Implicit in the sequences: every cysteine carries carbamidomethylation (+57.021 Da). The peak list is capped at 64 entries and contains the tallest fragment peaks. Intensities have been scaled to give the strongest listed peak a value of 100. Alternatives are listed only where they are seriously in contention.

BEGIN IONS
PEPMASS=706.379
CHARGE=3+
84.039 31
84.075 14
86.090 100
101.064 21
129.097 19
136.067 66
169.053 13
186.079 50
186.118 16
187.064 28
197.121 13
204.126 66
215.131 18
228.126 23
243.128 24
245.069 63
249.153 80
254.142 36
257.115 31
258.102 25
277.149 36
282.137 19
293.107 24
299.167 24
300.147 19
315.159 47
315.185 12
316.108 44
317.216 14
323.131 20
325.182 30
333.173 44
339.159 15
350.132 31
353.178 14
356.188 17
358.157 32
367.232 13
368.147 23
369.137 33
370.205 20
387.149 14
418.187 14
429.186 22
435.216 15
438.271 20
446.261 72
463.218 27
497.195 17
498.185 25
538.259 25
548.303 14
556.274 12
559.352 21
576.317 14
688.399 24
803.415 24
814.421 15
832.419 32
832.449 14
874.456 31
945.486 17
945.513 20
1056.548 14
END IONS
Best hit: LYEGIGQAIVQAADEILEGK [99%]
Molecular formula: C94H153N23O32 | Theoretical neutral mass: 2116.1052 Da | Intensity explained: 19% | From protein: Aspartate ammonia-lyase (ansB, P26899) | Precursor neutral mass: 2116.115 Da
Fragment annotation:
ion	m/z
y3	333.173
y4	446.261
b4	463.218
y5	559.352
y6	688.399
y7	803.415
b8-H2O	814.421
b8	832.419
y8	874.456
y9	945.486
b9	945.513

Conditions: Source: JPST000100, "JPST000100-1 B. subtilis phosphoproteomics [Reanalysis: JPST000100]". The sample was taken from Bacillus subtilis. The sample: extract: phosphopeptide enrichment. Digestion of the proteins employed trypsin. Instrument for these spectra: TripleTOF 5600.